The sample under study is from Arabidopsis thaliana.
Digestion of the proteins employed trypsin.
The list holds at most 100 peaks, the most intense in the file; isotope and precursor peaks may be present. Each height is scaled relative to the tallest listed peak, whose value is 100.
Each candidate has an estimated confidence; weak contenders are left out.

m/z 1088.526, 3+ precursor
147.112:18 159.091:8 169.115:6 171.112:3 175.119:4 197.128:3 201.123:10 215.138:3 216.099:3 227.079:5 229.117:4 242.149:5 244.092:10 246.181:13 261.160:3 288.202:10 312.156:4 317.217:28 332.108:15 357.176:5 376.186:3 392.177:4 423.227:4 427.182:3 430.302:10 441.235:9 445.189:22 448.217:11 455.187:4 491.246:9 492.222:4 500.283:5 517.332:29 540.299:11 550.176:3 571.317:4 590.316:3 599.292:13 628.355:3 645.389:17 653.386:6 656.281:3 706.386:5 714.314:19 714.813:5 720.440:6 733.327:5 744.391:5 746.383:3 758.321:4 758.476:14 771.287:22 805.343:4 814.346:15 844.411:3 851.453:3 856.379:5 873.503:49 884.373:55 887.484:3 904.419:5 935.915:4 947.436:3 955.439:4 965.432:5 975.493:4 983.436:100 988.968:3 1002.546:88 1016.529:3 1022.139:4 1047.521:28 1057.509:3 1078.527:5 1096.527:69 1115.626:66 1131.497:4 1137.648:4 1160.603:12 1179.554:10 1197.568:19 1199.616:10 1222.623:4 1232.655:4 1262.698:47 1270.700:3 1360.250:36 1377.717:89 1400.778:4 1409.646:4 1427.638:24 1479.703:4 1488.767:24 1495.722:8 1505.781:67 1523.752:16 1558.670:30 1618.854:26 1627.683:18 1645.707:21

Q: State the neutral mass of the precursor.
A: 3262.556 Da, found by subtracting 1.00728 from the m/z and multiplying the difference by 3.

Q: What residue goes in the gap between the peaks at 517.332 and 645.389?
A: Between the peaks lies a gap of 128.057, matching glutamine (Q), for which the residue mass is 128.059.

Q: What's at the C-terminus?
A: Lysine [K].

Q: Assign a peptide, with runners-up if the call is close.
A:
* TDHTGGSDIVLTDDMSLQDFLEDLQSLAVK (confidence 0.99)

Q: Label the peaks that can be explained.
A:
147.112 y1
171.112 internal-AV
197.128 internal-LT-18
201.123 internal-SL
215.138 internal-LT
216.099 internal-QS
229.117 internal-DI
242.149 internal-LQ
244.092 internal-QD
246.181 y2
261.160 internal-FL
317.217 y3
332.108 internal-TDD
357.176 internal-LQD
376.186 internal-DFL
430.302 y4
445.189 internal-LTDD
455.187 b4
492.222 b10(2+)
517.332 y5
599.292 b12(2+)
628.355 y6-17
645.389 y6
714.314 b14(2+)
714.813 b14(2+) 13C
744.391 y13-18(2+)
758.476 y7
771.287 b8
814.346 b16-18(2+)
856.379 a9
873.503 y8
884.373 b9
965.432 b10-18
983.436 b10
1002.546 y9
1078.527 b11-18
1096.527 b11
1115.626 y10
1131.497 b21(2+)
1179.554 b12-18
1197.568 b12
1262.698 y11
1377.717 y12
1427.638 b14
1488.767 y13-17
1505.781 y13
1558.670 b15
1618.854 y14
1627.683 b16-18
1645.707 b16

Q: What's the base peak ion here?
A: m/z: 983.436 | Ion: b10 | Description: the first 10 residues (TDHTGGSDIV), charge 1+

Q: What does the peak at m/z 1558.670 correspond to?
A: It is b15 at m/z 1558.670: the first 15 residues (TDHTGGSDIVLTDDM), charge 1+.

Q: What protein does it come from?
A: Protein transport protein SEC23 G (SEC23G, Q84WI4), residues 764 to 793 (other genes whose proteins hold it: 4).

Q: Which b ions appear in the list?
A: b4, b8, b9, b10, b11, b12, b14, b15, b16 and b21.